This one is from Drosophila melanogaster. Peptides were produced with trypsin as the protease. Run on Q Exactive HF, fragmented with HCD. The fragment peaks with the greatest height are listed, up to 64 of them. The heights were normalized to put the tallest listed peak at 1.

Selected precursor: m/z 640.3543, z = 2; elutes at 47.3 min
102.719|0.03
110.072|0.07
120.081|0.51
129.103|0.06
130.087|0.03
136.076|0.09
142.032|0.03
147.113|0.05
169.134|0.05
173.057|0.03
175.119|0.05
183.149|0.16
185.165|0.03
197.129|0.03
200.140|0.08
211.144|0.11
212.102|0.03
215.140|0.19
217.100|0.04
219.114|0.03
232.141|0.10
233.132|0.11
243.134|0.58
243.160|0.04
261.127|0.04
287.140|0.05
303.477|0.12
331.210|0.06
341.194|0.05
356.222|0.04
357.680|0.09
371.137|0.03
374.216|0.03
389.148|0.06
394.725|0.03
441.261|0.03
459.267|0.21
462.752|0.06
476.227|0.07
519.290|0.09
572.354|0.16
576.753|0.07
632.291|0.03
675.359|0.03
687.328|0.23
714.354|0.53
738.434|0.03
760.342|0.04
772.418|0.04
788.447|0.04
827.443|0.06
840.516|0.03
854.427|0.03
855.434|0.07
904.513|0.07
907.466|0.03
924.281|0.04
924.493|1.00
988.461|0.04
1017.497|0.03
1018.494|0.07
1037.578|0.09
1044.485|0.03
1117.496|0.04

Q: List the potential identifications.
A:
1. IEIPLPNEQAR | 99%

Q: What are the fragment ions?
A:
ion	m/z
y1	175.119
internal IP-CO	183.149
internal IP	211.144
internal PN	212.102
a2	215.140
b2	243.134
b3	356.222
y6^2	357.680
y3	374.216
y8^2	462.752
y9^2	519.290
y6	714.354
y7	827.443
y8-NH3	907.466
y8	924.493
y9	1037.578

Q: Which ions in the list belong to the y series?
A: y1, y3, y6, y7, y8 and y9.

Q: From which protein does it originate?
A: LP16188p (Rpt4-RA, C1C3F8), residues 316 to 326; number of other genes with the same peptide: 1.

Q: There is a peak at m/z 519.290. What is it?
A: m/z 519.290 corresponds to y9^2, i.e. the last 9 residues (IPLPNEQAR), charge 2+.

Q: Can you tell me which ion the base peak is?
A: The peak at m/z 924.493 is the ion y8, which here means the last 8 residues (PLPNEQAR), charge 1+.